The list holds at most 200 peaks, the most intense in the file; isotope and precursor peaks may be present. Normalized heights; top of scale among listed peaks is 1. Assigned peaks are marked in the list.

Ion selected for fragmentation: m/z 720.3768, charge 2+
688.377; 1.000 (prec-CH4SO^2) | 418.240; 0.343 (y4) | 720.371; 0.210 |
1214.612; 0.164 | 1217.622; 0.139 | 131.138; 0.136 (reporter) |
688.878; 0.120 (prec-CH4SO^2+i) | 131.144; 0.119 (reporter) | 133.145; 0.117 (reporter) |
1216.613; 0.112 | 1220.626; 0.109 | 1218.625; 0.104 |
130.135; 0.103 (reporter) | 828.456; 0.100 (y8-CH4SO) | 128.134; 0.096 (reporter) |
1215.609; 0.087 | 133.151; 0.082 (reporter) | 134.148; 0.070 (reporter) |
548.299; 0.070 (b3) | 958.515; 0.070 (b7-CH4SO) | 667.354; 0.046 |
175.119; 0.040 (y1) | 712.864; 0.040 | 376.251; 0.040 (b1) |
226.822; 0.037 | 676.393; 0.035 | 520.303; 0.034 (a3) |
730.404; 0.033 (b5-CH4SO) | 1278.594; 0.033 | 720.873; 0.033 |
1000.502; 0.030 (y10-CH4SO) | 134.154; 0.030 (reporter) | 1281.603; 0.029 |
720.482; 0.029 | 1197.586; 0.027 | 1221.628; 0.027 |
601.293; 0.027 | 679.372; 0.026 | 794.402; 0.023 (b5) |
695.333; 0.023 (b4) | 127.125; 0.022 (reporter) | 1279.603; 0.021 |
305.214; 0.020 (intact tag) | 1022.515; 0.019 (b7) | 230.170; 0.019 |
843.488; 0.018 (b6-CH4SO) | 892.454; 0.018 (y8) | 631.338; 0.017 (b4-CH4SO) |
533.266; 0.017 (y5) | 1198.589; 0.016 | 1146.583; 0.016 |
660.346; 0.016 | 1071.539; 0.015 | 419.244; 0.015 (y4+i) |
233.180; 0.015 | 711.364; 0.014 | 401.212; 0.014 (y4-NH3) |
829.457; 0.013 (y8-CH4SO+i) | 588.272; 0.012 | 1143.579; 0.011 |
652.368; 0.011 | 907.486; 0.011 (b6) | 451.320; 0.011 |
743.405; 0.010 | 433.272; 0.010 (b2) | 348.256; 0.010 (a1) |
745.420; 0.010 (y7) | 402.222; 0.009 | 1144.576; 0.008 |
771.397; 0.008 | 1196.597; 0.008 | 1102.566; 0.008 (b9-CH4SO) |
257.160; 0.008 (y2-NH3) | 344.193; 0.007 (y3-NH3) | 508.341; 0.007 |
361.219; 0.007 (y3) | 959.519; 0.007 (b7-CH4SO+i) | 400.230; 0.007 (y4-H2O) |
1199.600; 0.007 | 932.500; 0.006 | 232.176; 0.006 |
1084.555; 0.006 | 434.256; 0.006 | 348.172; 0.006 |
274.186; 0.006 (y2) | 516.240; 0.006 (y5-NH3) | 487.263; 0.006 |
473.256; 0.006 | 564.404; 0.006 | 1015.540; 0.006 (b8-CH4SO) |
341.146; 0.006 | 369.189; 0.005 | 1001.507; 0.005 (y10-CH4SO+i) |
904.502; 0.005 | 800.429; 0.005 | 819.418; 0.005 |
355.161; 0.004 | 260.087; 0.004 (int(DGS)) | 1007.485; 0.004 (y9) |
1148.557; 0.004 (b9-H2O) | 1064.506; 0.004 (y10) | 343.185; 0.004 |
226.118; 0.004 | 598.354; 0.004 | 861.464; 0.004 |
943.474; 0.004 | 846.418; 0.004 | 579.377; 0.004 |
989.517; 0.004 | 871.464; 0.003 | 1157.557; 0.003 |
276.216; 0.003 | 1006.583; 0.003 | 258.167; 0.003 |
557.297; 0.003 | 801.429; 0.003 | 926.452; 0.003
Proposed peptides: {"[+304.2071]-AGDM[+15.9949]VIDGSVR": "99%"}
Error: -1.4 ppm
Another precursor seems to contribute: [+304.2071]-EIDQAAGK[+304.2071], charge 2, m/z 720.42; its peaks: 451.320 is y1; 508.341 is y2; 579.377 is y3; 861.464 is b5; 932.500 is b6; 989.517 is b7; 1006.583 is y7

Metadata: The proteins had been digested by trypsin. Analysis was carried out on Orbitrap Fusion Lumos.